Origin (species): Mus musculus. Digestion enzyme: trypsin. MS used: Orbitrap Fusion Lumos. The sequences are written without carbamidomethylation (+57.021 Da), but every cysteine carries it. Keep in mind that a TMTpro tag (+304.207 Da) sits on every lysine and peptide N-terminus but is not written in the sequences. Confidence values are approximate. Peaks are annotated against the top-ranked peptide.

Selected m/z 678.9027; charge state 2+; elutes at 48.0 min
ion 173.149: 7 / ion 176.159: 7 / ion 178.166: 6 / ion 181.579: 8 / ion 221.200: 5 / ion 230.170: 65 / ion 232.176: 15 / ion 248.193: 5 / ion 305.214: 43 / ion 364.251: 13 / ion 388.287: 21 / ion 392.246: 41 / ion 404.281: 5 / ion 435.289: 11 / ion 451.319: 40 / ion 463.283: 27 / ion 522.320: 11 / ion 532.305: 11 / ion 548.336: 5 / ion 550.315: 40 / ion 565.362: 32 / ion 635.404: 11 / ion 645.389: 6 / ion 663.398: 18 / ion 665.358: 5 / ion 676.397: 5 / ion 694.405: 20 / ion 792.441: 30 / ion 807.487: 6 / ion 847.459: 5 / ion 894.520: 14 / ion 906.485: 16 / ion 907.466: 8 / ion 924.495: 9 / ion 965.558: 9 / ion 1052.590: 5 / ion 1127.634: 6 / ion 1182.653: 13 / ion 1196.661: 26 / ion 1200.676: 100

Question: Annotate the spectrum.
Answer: 451.319 y1; 565.362 y2; 694.405 y3; 807.487 y4; 894.520 y5; 965.558 y6; 392.246 b1; 463.283 b2; 550.315 b3; 663.398 b4; 792.441 b5; 906.485 b6; 548.336 y2-NH3; 676.397 y3-H2O; 532.305 b3-H2O; 645.389 b4-H2O; 364.251 a1; 435.289 a2; 522.320 a3; 635.404 a4; 305.214 intact tag

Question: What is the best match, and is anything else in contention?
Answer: SASLENK
Match confidence: very strong

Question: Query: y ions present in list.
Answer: y1, y2, y3, y4, y5 and y6.